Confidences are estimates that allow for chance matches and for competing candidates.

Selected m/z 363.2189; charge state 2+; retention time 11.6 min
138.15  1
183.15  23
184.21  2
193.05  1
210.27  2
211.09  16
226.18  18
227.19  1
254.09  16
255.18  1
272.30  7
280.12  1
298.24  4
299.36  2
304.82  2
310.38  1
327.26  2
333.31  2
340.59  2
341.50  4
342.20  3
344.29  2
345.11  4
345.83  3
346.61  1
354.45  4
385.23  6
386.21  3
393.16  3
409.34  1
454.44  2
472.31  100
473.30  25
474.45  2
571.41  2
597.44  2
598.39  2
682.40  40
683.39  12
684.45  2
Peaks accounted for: no ion series assigned
Interpretation: unassigned

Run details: Digestion of the proteins employed trypsin. For these measurements the instrument was LTQ Orbitrap Elite. Fragments were measured at unit resolution, so match them within 0.5 m/z.